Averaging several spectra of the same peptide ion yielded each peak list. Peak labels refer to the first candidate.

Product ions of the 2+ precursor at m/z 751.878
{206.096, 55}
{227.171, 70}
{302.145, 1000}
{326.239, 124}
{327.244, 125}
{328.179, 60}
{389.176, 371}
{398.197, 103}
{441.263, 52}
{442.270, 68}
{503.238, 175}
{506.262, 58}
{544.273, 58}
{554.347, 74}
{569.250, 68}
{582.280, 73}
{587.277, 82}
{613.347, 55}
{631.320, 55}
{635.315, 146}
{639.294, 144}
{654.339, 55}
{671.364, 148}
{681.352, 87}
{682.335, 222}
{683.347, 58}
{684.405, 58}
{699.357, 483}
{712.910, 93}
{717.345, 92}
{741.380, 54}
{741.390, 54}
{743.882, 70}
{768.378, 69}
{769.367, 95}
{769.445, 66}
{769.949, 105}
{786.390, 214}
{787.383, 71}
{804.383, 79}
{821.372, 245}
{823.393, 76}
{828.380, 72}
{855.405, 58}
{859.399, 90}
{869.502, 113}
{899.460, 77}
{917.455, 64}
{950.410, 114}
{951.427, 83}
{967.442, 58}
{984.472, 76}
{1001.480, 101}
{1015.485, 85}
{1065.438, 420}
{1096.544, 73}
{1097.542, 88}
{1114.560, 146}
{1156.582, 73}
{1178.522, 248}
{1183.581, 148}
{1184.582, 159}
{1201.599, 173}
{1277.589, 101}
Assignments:
y2	302.145
y3	389.176
y6	717.345
y7	804.383
y8	917.455
b7	699.357
b8	786.390
b10	1001.480
b11	1114.560
b12	1201.599
y8-18	899.460
b6-17	569.250
b7-18	681.352
b7-17	682.335
b8-18	768.378
b8-17	769.367
b9-18	855.405
b11-18	1096.544
b11-17	1097.542
b12-18	1183.581
b12-17	1184.582
a7	671.364
b7-17 iso1	683.347
b8 iso1	787.383
Likeliest peptide: GVSVENISSQLSPW [0.90]
Modifications: none; Chemical formula: C66H103N17O23; Calculated mass: 1501.7413 Da

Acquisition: Sample origin: Zea mays. The fragmentation method was CID.